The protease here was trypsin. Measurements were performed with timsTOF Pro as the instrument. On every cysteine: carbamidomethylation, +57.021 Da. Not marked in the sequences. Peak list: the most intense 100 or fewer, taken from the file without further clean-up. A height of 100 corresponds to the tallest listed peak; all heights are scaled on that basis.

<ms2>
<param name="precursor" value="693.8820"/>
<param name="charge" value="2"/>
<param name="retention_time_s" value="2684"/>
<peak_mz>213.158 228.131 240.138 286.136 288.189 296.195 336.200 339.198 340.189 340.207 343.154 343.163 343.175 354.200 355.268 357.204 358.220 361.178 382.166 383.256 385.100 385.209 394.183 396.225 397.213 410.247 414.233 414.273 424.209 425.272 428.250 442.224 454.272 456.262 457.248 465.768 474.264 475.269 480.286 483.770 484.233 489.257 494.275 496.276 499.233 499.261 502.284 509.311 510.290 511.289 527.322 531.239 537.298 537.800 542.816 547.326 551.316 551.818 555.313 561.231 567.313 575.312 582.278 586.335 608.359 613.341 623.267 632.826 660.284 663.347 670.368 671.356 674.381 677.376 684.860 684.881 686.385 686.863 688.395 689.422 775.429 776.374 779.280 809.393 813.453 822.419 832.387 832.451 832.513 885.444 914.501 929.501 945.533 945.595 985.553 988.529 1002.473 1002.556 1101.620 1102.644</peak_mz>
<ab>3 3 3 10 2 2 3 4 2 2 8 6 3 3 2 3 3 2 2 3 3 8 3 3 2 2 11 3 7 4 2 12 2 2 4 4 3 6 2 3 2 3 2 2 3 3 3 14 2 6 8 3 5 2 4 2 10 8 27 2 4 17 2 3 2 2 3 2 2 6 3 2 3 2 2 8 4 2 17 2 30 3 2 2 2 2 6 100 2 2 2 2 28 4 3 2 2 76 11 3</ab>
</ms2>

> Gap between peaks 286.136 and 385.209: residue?
Taking the difference yields 99.073, in agreement with valine (V), residue mass 99.068.

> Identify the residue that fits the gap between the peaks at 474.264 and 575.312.
Observed 101.048, residue mass 101.048, matched to threonine (T).

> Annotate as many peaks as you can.
* 361.178 = y3
* 474.264 = y4
* 575.312 = y5
* 688.395 = y6
* 775.429 = y7
* 832.451 = y8
* 945.533 = y9
* 1002.556 = y10
* 1101.620 = y11
* 551.316 = y11(2+)
* 286.136 = b3
* 385.209 = b4
* 442.224 = b5
* 555.313 = b6
* 343.175 = y3-H2O
* 456.262 = y4-H2O
* 537.298 = b6-H2O
* 414.233 = a5
* 684.881 = precursor-H2O(2+)
* 213.158 = internal-LV
* 228.131 = internal-GLG
* 551.818 = y11(2+) iso1

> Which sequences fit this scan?
GDLVGLGSLTLEGR
Confidence: 99%

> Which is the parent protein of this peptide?
PDZ domain family protein (CCNA_00150, A0A0H3C2W3), residues 183 to 196.

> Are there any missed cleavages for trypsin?
Zero missed sites.

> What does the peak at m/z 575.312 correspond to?
Assignment for m/z 575.312: y5, i.e. the last 5 residues (TLEGR), charge 1+.